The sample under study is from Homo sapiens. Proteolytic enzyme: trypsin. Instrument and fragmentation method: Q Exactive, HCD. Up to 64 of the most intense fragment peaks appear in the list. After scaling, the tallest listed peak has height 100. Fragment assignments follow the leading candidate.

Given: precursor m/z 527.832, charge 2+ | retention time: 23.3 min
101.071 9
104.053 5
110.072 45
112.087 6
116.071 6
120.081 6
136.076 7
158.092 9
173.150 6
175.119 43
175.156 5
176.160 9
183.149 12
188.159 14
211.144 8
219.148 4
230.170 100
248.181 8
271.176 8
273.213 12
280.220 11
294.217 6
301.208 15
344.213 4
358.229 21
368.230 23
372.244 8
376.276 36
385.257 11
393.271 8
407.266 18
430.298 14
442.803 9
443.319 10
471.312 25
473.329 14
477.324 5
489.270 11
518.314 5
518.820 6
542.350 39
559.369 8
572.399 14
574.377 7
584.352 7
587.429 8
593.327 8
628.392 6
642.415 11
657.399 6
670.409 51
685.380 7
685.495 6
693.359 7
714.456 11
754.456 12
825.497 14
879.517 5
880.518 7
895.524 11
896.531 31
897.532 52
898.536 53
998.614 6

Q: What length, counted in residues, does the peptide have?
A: The peptide has 8 residues.

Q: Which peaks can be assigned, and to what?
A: y1 +R at 175.119 | y3 +PL at 385.257 | y5 +AQ at 584.352 | y7 +GL at 754.456 | b1 +[+229.1629]-A at 301.208 | b2 +G at 358.229 | b3 +L at 471.312 | b4 +A at 542.350 | b5 +Q at 670.409 | y1-NH3 at 158.092 | y2-NH3 at 271.176 | y3-NH3 at 368.230 | a1 at 273.213 | a3 at 443.319 | a5 at 642.415 | Q immonium at 101.071 | R-NH3 immonium at 112.087 | cleaved tag at 230.170

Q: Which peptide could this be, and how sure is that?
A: [+229.1629]-AGLAQPLR (firm)

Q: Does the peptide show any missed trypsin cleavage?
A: There are none.